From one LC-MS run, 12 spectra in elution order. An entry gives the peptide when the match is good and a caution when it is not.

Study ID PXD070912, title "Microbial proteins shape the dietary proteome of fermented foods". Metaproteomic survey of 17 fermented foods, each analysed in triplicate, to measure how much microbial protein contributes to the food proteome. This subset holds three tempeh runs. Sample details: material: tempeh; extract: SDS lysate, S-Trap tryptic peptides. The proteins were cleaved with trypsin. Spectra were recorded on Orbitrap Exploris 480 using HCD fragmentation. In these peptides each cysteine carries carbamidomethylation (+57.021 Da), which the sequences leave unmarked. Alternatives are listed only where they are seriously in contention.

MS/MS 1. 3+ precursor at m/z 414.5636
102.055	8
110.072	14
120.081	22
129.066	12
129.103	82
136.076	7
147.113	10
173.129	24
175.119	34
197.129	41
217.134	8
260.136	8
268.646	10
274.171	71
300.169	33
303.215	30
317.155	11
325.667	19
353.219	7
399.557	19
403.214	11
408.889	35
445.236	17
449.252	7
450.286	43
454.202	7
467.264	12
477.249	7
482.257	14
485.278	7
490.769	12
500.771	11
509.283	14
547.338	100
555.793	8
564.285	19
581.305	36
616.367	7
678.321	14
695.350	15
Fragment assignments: -
Peptide candidates: unassigned

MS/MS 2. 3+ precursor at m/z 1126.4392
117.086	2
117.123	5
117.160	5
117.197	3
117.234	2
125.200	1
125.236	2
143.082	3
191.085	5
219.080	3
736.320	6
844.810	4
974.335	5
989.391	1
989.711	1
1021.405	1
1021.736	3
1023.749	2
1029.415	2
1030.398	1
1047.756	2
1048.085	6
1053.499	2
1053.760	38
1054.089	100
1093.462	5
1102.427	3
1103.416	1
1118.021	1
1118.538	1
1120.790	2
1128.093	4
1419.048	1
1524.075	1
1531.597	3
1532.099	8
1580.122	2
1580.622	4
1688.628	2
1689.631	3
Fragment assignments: y24²⁺ 13C at 1532.099, y17²⁺ at 1093.462, a2 at 191.085, y25²⁺ 13C at 1580.622, y13²⁺ at 844.810, y24³⁺ 13C at 1021.736, b2 at 219.080, y24²⁺ at 1531.597, y8 at 1102.427, y13 13C at 1689.631, y13 at 1688.628, y25²⁺ at 1580.122, y24³⁺ at 1021.405, y22²⁺ at 1419.048
Peptide candidates:
  SMPPQCSCEDIRLN(deam)SCHSDCKSCMCTR	0.55

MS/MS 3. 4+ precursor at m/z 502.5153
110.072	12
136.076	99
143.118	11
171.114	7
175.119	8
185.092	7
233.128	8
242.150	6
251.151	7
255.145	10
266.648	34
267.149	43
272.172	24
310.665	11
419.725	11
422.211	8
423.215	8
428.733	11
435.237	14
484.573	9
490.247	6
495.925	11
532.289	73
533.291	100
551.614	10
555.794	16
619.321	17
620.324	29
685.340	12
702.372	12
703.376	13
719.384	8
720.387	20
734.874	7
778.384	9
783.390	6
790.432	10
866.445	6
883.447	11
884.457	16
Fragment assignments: -
Peptide candidates: unknown

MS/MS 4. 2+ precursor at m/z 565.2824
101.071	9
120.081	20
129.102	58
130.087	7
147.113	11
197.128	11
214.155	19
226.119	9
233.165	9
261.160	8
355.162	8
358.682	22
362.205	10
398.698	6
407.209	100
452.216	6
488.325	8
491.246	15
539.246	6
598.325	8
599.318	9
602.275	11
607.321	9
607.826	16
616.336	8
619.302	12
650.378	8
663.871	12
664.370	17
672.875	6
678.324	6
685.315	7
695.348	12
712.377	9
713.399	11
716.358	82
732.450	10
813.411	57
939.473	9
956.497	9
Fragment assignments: y1-H2O at 129.102, imm F at 120.081, y1 at 147.113, y3 at 362.205, imm Q at 101.071, b5 at 607.321, y1-NH3 at 130.087
Peptide candidates:
  KFLMSCQSK at M+1	0.55

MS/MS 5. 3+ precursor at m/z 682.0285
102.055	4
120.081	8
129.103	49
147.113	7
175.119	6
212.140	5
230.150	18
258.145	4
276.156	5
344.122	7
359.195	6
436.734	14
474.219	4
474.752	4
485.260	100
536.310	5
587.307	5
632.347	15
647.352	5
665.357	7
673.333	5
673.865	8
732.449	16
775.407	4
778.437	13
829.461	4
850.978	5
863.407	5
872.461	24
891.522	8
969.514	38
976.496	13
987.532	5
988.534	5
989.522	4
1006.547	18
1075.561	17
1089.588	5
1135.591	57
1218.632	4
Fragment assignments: y8²⁺ at 485.260, y8 at 969.514, y7 at 872.461, b9 at 1075.561, PFKFLV internal at 732.449, y7²⁺ at 436.734, b8 at 976.496, imm F at 120.081, b3 at 344.122, y1 at 175.119, y5 at 647.352, y14²⁺ at 850.978, b7 at 863.407, y6 at 775.407, imm E at 102.055
Peptide candidates:
  N(deam)NNPFKFLVPPQESQKR	0.40
  NN(deam)NPFKFLVPPQESQKR	0.40
  NNN(deam)PFKFLVPPQESQKR	0.15
Same sequence; the site is what is uncertain.

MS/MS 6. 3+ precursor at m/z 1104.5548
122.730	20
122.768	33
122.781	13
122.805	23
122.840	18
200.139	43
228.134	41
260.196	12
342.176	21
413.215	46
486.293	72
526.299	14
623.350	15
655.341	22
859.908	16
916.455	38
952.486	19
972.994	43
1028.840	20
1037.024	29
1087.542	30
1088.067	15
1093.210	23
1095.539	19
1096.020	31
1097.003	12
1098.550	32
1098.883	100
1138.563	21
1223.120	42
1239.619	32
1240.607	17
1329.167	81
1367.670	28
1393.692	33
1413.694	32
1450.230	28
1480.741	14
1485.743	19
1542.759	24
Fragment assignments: parent-NH3³⁺ at 1098.883, y23²⁺ at 1329.167, y4 at 486.293, b4 at 413.215, a2 at 200.139, b18²⁺ at 972.994, y21²⁺ at 1223.120, b2 at 228.134, b17²⁺ at 916.455, y24²⁺ at 1393.692, parent-H2O³⁺ at 1098.550, y10 at 1239.619, b25²⁺ at 1413.694, b20²⁺ at 1087.542, b19²⁺ at 1037.024, y25²⁺ at 1450.230, y11 at 1367.670, y27²⁺ at 1542.759, b6 at 655.341, y9 at 1138.563, b3 at 342.176, y27³⁺ at 1028.840, y8 at 952.486, y26²⁺ at 1485.743, b16²⁺ at 859.908, y5 at 623.350, y12 at 1480.741, b5 at 526.299, y2 at 260.196
Peptide candidates:
  NLNALEPDHRVESEGGLIQTWNSQHPELK	0.99
Cleavages seen: 15 of 28

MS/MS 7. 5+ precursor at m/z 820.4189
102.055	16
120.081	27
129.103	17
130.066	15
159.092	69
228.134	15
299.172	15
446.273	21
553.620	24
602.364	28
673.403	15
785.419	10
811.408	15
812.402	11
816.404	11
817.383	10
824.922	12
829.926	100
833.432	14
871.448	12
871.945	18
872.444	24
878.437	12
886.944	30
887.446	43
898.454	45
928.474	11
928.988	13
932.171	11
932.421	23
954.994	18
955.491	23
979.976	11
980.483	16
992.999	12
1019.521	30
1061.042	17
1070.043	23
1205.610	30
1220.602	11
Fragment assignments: y15²⁺ at 829.926, imm W at 159.092, y16²⁺ 13C at 887.446, y11 at 1205.610, y16²⁺ at 886.944, y6 at 602.364, imm F at 120.081, b16²⁺ 13C2 at 872.444, y15³⁺ at 553.620, y4 at 446.273, b16²⁺ 13C at 871.945, imm E at 102.055, b3 at 299.172, b2 at 228.134, y7 at 673.403, y8 at 833.432, b16²⁺ at 871.448, y16-NH3²⁺ at 878.437, y8-NH3 at 816.404
Peptide candidates:
  LNALKPDNRIESEGGFIERWNPNNKPFQCAGVALSR	0.40

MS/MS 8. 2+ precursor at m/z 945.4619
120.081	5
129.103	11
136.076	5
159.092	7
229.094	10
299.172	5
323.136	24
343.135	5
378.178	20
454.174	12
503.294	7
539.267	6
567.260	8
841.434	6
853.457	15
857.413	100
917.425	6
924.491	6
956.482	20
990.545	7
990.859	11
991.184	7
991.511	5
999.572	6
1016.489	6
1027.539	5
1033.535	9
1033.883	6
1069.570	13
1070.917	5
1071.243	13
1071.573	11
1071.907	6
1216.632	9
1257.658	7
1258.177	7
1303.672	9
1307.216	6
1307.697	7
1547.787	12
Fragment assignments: y7 at 857.413, y8 at 956.482, y9 at 1069.570, y13 at 1547.787, b2 at 229.094, y11 at 1303.672, y10 at 1216.632, b8-NH3 at 917.425, b9-NH3 at 1016.489, imm F at 120.081, b3 at 343.135
Peptide candidates:
  NNNPFSFLVP(ox)PQESQR	0.20
  NNNPFSFLVPP(ox)QESQR	0.20
Same sequence; the site is what is uncertain.

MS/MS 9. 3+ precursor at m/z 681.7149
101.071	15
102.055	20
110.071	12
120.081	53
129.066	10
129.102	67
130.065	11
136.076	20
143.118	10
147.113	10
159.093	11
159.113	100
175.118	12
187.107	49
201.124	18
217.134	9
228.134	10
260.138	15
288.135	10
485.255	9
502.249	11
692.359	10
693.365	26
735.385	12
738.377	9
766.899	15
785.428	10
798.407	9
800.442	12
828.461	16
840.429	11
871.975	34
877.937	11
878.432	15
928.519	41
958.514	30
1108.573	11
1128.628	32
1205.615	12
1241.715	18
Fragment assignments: a2 at 159.113, y1-H2O at 129.102, b2 at 187.107, y18²⁺ at 928.519, y17²⁺ at 871.975, y11 at 1128.628, y9 at 958.514, imm E at 102.055, y12 at 1241.715, LS internal at 201.124, y16²⁺ at 828.461, y7 at 800.442, GLG internal at 228.134, y1 at 147.113
Peptide candidates:
  SVLSSVDIIGLGTGPELEKK at M+1	0.90
Cleavages seen: 8 of 19

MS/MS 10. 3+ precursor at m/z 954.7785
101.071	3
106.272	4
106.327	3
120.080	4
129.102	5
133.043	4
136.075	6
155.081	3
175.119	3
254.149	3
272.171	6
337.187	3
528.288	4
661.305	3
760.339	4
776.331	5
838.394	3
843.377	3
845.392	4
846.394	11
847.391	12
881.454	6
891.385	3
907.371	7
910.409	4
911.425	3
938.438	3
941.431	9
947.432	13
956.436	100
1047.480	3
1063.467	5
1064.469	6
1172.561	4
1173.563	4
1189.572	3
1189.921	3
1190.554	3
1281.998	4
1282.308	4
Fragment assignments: b9-NH3 at 956.436, y8 at 907.371, y10 13C at 1064.469, y2 at 272.171, y7 at 776.331, y10 at 1063.467, b11 13C at 1173.563, b11 at 1172.561, y14-NH3²⁺ at 760.339, imm C(cam) at 133.043, PG internal at 155.081, y6 at 661.305, y1 at 175.119, y8-CH4SO at 843.377, imm Q at 101.071, PGV internal at 254.149
Peptide candidates:
  ISGEDLMVQAQPGVTCLGVMN(deam)GGM(ox)QPR	0.85
Cleavages seen: 7 of 26

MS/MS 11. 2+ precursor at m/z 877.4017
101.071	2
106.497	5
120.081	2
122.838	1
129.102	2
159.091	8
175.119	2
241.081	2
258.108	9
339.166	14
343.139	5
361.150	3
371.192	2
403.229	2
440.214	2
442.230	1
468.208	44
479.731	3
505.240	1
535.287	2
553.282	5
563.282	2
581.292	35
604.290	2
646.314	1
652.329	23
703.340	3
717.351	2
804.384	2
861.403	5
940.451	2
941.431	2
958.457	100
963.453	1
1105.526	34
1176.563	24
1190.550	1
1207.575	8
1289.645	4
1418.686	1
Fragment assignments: y11 at 1207.575, imm W at 159.091, b3-H2O at 343.139, y6-NH3 at 703.340, b3 at 361.150, y11²⁺ at 604.290, imm Q at 101.071, imm F at 120.081, y9 at 963.453, y4 at 505.240, y11-NH3 at 1190.550
Peptide candidates:
  SSWWPFGGESKPQFN	0.85
Cleavages seen: 4 of 14

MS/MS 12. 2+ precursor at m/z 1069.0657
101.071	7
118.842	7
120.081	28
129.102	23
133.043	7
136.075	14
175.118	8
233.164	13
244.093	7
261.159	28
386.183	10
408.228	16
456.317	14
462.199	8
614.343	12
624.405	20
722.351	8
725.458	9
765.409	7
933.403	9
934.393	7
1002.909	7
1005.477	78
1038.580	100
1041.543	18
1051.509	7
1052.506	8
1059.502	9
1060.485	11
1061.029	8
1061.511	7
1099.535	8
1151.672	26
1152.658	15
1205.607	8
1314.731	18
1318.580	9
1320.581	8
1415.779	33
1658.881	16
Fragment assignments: y10 at 1038.580, y13 at 1415.779, imm F at 120.081, b2 at 261.159, y11 at 1151.672, y1-H2O at 129.102, y6 at 624.405, y12 at 1314.731, b3 at 408.228, y15 at 1658.881, y4 at 456.317, imm Y at 136.075, a2 at 233.164, y7 at 725.458, FAN(deam)Q internal at 462.199, b6 at 722.351, b9 at 1099.535, imm Q at 101.071, N(deam)Q internal at 244.093
Peptide candidates:
  IFFAN(deam)QTYLPSETPAPLVK	0.70
  IFFANQ(deam)TYLPSETPAPLVK	0.25
Same sequence; the site is what is uncertain.